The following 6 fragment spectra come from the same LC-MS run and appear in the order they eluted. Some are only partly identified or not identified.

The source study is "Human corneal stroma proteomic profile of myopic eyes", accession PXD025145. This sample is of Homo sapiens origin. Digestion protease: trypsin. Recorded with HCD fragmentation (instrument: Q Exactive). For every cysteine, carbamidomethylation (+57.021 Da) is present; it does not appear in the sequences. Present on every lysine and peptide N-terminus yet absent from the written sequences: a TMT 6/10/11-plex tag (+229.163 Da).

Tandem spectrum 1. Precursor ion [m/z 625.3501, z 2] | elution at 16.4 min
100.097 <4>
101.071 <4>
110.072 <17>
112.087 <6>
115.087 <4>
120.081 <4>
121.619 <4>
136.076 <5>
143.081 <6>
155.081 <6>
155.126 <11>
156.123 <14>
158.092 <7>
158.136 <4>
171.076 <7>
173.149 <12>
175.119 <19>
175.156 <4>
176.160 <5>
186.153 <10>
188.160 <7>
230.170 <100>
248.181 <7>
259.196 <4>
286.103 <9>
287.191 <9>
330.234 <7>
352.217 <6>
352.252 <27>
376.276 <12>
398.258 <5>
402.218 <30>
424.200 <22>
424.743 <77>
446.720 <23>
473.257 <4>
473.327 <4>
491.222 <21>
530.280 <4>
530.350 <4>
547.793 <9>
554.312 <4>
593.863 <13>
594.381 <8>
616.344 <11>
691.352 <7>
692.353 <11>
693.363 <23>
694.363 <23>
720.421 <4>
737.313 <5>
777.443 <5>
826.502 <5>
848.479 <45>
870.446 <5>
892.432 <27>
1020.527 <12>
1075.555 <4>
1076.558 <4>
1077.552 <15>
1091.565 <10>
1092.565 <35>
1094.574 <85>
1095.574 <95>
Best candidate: none found

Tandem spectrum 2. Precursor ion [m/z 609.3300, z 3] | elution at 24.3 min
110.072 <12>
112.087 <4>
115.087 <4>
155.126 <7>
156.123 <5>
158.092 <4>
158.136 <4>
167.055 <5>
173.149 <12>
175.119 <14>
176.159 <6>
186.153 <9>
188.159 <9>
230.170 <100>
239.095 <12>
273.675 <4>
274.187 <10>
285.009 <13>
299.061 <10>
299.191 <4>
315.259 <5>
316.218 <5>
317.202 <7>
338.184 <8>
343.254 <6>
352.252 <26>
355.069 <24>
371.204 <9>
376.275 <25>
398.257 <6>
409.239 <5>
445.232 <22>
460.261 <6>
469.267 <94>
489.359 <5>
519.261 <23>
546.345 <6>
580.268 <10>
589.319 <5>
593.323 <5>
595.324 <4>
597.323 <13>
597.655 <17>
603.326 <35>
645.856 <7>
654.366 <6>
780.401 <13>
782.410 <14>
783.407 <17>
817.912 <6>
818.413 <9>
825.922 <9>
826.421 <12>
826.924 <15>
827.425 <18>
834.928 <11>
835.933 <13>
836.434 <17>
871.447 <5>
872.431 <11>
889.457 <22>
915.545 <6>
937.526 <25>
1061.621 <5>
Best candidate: not identified

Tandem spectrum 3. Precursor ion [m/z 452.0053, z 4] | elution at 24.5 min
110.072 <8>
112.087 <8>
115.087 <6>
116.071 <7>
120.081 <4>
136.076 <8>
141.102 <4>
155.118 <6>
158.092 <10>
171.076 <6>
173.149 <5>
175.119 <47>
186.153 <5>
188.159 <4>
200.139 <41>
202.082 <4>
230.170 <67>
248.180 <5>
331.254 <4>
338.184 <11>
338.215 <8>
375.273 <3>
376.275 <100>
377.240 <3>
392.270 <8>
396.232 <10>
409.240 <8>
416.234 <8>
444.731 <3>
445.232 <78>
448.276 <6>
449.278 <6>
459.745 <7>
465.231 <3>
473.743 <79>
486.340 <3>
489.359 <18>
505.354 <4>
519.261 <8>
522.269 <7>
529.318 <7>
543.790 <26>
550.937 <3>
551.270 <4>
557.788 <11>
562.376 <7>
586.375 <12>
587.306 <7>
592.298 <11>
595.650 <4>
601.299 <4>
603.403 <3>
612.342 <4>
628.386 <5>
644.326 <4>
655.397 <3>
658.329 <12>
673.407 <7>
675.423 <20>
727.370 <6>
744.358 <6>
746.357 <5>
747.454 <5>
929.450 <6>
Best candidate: SSDRVDGPASNLK at M+1, probability 0.99
Intensity explained: 55%
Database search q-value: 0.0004
Fragment ions:
m/z 376.275: y1+
m/z 489.359: y2+
m/z 603.403: y3+
m/z 519.261: b3+
m/z 338.184: b4++
m/z 445.232: b6++
m/z 473.743: b7++
m/z 522.269: b8++
m/z 557.788: b9++
m/z 601.299: b10++
m/z 658.329: b11++
m/z 586.375: y3-NH3+
m/z 673.407: y4-NH3+
m/z 929.450: b7-NH3+
m/z 465.231: b7-NH3++
m/z 592.298: b10-H2O++
m/z 202.082: internal SN
m/z 112.087: R-NH3 immonium
m/z 230.170: cleaved tag

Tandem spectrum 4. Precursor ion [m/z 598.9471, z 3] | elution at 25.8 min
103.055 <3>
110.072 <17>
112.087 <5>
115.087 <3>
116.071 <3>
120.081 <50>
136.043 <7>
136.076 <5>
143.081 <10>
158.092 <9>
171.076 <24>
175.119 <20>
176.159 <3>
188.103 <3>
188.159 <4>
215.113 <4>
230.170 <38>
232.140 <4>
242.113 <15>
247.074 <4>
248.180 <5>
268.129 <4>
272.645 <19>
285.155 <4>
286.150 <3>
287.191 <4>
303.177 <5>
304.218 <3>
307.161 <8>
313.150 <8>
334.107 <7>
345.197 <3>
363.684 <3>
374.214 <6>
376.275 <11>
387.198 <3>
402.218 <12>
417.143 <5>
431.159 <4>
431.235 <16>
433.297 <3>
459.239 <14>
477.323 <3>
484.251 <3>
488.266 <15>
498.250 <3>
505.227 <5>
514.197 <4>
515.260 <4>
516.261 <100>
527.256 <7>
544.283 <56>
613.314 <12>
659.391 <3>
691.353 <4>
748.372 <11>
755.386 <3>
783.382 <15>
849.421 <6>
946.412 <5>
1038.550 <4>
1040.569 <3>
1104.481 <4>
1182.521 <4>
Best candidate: no peptide assigned

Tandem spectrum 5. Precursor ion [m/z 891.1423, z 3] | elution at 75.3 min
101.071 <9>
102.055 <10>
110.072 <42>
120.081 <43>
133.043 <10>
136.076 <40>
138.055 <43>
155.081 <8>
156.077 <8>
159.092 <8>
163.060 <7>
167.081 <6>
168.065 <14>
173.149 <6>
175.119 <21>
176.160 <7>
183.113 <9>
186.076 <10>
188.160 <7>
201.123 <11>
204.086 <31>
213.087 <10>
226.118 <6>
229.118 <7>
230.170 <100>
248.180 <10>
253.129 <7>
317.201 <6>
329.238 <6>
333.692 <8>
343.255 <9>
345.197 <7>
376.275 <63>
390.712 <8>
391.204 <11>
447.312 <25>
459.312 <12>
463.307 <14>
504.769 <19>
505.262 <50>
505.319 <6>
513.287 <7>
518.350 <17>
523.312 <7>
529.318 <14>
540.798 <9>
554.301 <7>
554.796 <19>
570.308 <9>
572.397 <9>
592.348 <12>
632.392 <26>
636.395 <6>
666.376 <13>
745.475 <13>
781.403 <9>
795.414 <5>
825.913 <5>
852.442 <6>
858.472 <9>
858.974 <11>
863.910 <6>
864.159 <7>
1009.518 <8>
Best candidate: LGEHN[Deamidated]IDVLEGNEQFINAAK at M+1, probability 0.90
Intensity explained: 51%
Fragment ions:
m/z 376.275: y1+
m/z 447.312: y2+
m/z 518.350: y3+
m/z 632.392: y4+
m/z 745.475: y5+
m/z 343.255: b1+
m/z 529.318: b3+
m/z 666.376: b4+
m/z 333.692: b4++
m/z 781.403: b5+
m/z 391.204: b5++
m/z 1009.518: b7+
m/z 505.262: b7++
m/z 554.796: b8++
m/z 825.913: b13++
m/z 101.071: Q immonium
m/z 102.055: E immonium
m/z 110.072: H immonium
m/z 120.081: F immonium
m/z 230.170: cleaved tag

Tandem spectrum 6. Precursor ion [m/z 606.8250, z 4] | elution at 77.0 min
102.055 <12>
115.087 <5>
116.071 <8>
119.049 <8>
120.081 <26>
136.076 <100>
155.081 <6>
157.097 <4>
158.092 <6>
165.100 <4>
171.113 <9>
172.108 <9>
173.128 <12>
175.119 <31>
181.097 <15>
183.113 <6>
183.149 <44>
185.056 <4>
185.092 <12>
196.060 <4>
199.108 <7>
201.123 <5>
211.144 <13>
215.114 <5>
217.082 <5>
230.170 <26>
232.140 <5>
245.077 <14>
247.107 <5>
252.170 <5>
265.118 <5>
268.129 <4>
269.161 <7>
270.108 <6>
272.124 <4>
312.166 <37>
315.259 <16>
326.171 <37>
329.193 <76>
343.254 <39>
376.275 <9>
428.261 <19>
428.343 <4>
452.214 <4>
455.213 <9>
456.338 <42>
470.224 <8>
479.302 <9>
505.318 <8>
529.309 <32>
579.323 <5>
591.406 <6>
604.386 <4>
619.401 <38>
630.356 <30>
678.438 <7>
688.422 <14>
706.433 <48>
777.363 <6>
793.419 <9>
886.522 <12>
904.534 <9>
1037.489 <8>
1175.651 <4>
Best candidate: IIYSPTVGDPIDEYTTVPGR at M+2, probability 0.99
Intensity explained: 87%
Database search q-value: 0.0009
Fragment ions:
m/z 175.119: y1+
m/z 232.140: y2+
m/z 329.193: y3+
m/z 165.100: y3++
m/z 428.261: y4+
m/z 529.309: y5+
m/z 630.356: y6+
m/z 793.419: y7+
m/z 1037.489: y9+
m/z 343.254: b1+
m/z 456.338: b2+
m/z 619.401: b3+
m/z 706.433: b4+
m/z 904.534: b6+
m/z 1175.651: b9+
m/z 158.092: y1-NH3+
m/z 215.114: y2-NH3+
m/z 312.166: y3-NH3+
m/z 688.422: b4-H2O+
m/z 886.522: b6-H2O+
m/z 315.259: a1+
m/z 428.343: a2+
m/z 591.406: a3+
m/z 678.438: a4+
m/z 155.081: internal PG
m/z 157.097: internal VG
m/z 171.113: internal PT-CO
m/z 173.128: internal TV-CO
m/z 181.097: internal PT-H2O
m/z 183.113: internal TV-H2O
m/z 183.149: internal PI-CO
m/z 185.092: internal SP
m/z 199.108: internal PT
m/z 201.123: internal TV
m/z 211.144: internal PI
m/z 217.082: internal DE-CO
m/z 245.077: internal DE
m/z 247.107: internal YT-H2O
m/z 265.118: internal YT
m/z 270.108: internal GDP
m/z 272.124: internal VGD
m/z 326.171: internal DPI
m/z 455.213: internal PIDE
m/z 470.224: internal PTVGD
m/z 102.055: E immonium
m/z 136.076: Y immonium
m/z 230.170: cleaved tag